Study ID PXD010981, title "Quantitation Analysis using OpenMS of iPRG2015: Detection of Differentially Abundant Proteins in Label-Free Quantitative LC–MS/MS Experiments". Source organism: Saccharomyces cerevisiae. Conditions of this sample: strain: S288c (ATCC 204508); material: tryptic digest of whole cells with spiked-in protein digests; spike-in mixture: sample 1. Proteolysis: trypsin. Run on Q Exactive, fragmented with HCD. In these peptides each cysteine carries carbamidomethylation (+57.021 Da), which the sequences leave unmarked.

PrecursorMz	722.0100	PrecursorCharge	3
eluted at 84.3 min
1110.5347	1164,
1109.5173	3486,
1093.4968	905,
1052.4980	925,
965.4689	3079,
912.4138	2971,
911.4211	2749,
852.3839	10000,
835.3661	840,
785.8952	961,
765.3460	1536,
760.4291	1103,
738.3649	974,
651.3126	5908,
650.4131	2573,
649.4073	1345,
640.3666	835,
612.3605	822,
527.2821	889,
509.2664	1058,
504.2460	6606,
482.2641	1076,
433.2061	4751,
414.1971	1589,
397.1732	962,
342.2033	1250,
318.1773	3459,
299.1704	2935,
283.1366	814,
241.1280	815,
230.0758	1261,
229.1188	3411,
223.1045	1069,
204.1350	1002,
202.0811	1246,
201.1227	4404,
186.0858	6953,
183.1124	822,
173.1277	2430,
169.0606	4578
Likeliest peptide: GQLDLINDGEGSLSNFADNGK
Assignment confidence: 99%
Molecular formula: C90H142N26O36 | Precursor error: +0.1 ppm | Explained intensity: 80% | Bonds covered: 15 of 20
Marked peaks: 169.0606 [b2-NH3], 173.1277 [internal-SL-CO], 183.1124 [internal-SL-H2O], 186.0858 [b2], 201.1227 [internal-SL], 202.0811 [internal-SN], 204.1350 [y2], 229.1188 [internal-LD], 230.0758 [internal-ND], 299.1704 [b3], 318.1773 [y3], 342.2033 [internal-LDL], 397.1732 [b4-NH3], 414.1971 [b4], 433.2061 [y4], 504.2460 [y5], 509.2664 [b5-H2O], 527.2821 [b5], 640.3666 [b6], 651.3126 [y6], 765.3460 [y7], 835.3661 [y8-NH3], 852.3839 [y8], 965.4689 [y9], 1052.4980 [y10], 1109.5173 [y11]